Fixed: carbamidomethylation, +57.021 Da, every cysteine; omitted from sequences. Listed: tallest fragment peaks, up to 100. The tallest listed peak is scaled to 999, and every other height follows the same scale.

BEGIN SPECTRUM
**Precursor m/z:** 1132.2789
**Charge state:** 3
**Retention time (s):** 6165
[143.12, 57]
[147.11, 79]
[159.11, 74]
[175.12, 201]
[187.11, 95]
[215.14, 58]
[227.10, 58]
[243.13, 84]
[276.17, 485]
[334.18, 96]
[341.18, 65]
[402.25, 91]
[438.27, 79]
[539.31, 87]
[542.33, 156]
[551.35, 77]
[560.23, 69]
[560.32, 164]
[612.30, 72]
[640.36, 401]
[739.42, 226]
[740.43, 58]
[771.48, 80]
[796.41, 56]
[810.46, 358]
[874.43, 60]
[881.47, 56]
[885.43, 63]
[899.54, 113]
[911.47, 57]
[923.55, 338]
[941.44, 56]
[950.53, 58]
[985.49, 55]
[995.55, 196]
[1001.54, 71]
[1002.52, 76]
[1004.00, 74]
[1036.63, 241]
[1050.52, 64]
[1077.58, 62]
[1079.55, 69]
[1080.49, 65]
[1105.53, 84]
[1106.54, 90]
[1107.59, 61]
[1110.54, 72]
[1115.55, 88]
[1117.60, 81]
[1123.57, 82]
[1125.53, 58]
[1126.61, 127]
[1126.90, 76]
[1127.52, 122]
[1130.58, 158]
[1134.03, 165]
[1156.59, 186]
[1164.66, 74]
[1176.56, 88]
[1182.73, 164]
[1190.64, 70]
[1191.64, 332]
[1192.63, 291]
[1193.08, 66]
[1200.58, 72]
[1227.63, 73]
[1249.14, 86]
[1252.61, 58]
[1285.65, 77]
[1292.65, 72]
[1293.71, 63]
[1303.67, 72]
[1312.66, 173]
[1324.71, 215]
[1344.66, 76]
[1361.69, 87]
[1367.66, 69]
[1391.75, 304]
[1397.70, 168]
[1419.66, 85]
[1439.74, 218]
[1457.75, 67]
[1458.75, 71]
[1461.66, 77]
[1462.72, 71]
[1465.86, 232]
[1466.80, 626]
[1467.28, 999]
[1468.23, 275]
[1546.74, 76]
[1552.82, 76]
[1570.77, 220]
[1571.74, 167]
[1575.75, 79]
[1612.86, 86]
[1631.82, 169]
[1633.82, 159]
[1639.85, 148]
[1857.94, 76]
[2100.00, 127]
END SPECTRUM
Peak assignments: 175.12 y1+, 402.25 y4+, 539.31 y5+, 640.36 y6+, 739.42 y7+, 810.46 y8+, 923.55 y9+, 1036.63 y10+, 1324.71 y12+, 1439.74 y13+, 1552.82 y14+, 1639.85 y15+, 985.49 y18++, 1106.54 y20++, 1361.69 y25++, 1466.80 y27++, 187.11 b2+, 334.18 b3+, 771.48 b7+, 899.54 b8+, 542.33 b10++, 1182.73 b11+, 1115.55 b20++, 1303.67 y24-NH3++, 1457.75 y27-H2O++, 1227.63 b22-NH3++, 159.11 a2+, 551.35 PIVQI internal
Likeliest peptide: SVFKPIVQIAVIENSESLDCQLLAVTHAGVR with an M+1 precursor
ID confidence: 0.65
Competing matches: SVFKPIVQIAVIEN(deam)SESLDCQLLAVTHAGVR, probability 0.25
The 1 Da shift has two readings: isotope or deamidation.
Protein: Nuclear pore complex protein Nup155 (NUP155, O75694)
Observed mass: 3393.815 Da (M+1 peak)

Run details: The sample derives from Homo sapiens. Recorded for this sample: strain: NB4; material: cells; medium: RPMI-1640; method: label-free nanoLC-MS/MS, Q Exactive, Top10 HCD. The protein sample was treated with trypsin for digestion. Dissociation method: HCD.